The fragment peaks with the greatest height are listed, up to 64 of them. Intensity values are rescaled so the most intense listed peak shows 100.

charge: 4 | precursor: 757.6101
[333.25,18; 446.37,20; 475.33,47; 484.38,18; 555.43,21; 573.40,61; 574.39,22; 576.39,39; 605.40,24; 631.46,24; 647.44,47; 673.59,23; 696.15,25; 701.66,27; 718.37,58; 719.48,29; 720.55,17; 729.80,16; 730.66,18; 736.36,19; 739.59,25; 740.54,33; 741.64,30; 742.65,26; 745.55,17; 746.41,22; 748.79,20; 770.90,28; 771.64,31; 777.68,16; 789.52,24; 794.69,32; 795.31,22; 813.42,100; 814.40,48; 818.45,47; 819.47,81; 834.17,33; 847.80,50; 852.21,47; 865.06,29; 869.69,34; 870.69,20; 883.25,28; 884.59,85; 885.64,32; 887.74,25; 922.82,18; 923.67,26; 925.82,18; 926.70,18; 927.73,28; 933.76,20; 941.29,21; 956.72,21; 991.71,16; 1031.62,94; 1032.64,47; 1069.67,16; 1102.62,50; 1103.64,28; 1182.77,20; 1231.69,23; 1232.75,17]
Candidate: VMQTLPDVEQAVAHAC(cam)VFNQAAATGGDAR, strong
Mods: carbamidomethylation on C16
Formula: C127H203N39O43S2
Theoretical neutral mass: 3026.4338 Da
Error: -7.4 ppm
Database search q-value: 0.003
Neutral mass: 3026.411 Da
Residues whose order the peaks leave open: V1-L5, P6-D7, E9-V17, N19-Q20, G25-R29
What each peak is: 1031.62 [y11+] | 884.59 [b8+] | 819.47 [y24+++] | 573.40 [b5+] | 718.37 [y8+] | 1032.64 [y11+ 13C] | 475.33 [y5+] | 647.44 [y7+] | 576.39 [y6+] | 885.64 [b8+ 13C] | 789.52 [y9+] | 574.39 [b5+ 13C] | 555.43 [b5-H2O+] | 748.79 [y22+++] | 925.82 [b17++]

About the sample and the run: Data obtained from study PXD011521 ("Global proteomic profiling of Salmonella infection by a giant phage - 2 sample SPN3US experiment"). The sample was digested using trypsin. The instrument in this experiment was LTQ Orbitrap Velos. Low-resolution MS/MS; allow 0.5 m/z on fragment masses.